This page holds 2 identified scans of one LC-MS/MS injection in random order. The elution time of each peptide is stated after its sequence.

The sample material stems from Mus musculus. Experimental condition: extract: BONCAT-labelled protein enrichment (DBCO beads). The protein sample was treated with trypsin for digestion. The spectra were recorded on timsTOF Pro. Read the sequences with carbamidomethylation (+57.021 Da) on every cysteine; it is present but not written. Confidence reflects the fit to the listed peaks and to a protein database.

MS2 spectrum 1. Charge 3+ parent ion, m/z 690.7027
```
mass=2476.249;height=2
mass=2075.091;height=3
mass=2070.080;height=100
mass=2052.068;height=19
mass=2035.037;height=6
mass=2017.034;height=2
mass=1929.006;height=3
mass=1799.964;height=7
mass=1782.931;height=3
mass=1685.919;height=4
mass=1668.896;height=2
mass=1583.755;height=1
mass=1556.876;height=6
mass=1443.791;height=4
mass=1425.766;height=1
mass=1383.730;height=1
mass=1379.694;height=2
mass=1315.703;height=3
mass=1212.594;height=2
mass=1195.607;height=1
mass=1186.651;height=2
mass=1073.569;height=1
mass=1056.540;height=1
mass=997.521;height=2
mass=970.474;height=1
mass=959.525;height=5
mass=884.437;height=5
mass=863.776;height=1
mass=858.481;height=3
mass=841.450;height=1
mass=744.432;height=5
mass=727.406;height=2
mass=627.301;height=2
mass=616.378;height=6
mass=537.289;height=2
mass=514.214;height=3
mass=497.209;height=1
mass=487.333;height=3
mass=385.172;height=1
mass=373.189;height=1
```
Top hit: [Formyl]-IENELKEINTNQEALKR - good
Peak identities:
```
mass=2476.249;height=2 "none"
mass=2075.091;height=3 "none"
mass=2070.080;height=100 "prec"
mass=2052.068;height=19 "none"
mass=2035.037;height=6 "none"
mass=2017.034;height=2 "none"
mass=1929.006;height=3 "y16"
mass=1799.964;height=7 "y15"
mass=1782.931;height=3 "y15-NH3"
mass=1685.919;height=4 "y14"
mass=1668.896;height=2 "y14-NH3"
mass=1583.755;height=1 "b13"
mass=1556.876;height=6 "y13"
mass=1443.791;height=4 "y12"
mass=1425.766;height=1 "none"
mass=1383.730;height=1 "none"
mass=1379.694;height=2 "none"
mass=1315.703;height=3 "y11"
mass=1212.594;height=2 "none"
mass=1195.607;height=1 "none"
mass=1186.651;height=2 "y10"
mass=1073.569;height=1 "y9"
mass=1056.540;height=1 "y9-NH3"
mass=997.521;height=2 "b8"
mass=970.474;height=1 "none"
mass=959.525;height=5 "y8"
mass=884.437;height=5 "b7"
mass=863.776;height=1 "none"
mass=858.481;height=3 "y7"
mass=841.450;height=1 "y7-NH3"
mass=744.432;height=5 "y6"
mass=727.406;height=2 "y6-NH3"
mass=627.301;height=2 "b5"
mass=616.378;height=6 "y5"
mass=537.289;height=2 "y9^2+"
mass=514.214;height=3 "b4"
mass=497.209;height=1 "none"
mass=487.333;height=3 "y4"
mass=385.172;height=1 "b3"
mass=373.189;height=1 "none"
```
Recorded at 19.7 min

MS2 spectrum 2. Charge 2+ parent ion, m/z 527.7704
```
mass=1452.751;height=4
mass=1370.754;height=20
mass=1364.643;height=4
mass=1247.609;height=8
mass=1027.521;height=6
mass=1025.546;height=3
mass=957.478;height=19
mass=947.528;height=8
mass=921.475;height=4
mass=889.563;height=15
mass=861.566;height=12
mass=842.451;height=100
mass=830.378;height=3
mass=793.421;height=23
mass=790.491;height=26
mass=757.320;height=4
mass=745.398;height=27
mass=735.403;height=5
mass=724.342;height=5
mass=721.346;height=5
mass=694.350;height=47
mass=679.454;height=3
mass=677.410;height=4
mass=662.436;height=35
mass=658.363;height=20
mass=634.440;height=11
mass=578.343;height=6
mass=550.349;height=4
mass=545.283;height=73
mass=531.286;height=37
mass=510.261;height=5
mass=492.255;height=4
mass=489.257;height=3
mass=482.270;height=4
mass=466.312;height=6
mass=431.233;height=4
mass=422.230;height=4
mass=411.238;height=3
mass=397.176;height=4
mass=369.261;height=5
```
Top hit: PDPSIPWSR - firm
Peak identities:
```
mass=1452.751;height=4 "none"
mass=1370.754;height=20 "none"
mass=1364.643;height=4 "none"
mass=1247.609;height=8 "none"
mass=1027.521;height=6 "none"
mass=1025.546;height=3 "none"
mass=957.478;height=19 "y8"
mass=947.528;height=8 "none"
mass=921.475;height=4 "none"
mass=889.563;height=15 "none"
mass=861.566;height=12 "none"
mass=842.451;height=100 "y7"
mass=830.378;height=3 "none"
mass=793.421;height=23 "none"
mass=790.491;height=26 "none"
mass=757.320;height=4 "none"
mass=745.398;height=27 "y6"
mass=735.403;height=5 "none"
mass=724.342;height=5 "none"
mass=721.346;height=5 "none"
mass=694.350;height=47 "none"
mass=679.454;height=3 "none"
mass=677.410;height=4 "none"
mass=662.436;height=35 "none"
mass=658.363;height=20 "y5"
mass=634.440;height=11 "none"
mass=578.343;height=6 "none"
mass=550.349;height=4 "none"
mass=545.283;height=73 "y4"
mass=531.286;height=37 "none"
mass=510.261;height=5 "none"
mass=492.255;height=4 "none"
mass=489.257;height=3 "none"
mass=482.270;height=4 "none"
mass=466.312;height=6 "none"
mass=431.233;height=4 "none"
mass=422.230;height=4 "none"
mass=411.238;height=3 "none"
mass=397.176;height=4 "b4"
mass=369.261;height=5 "none"
```
Recorded at 17.6 min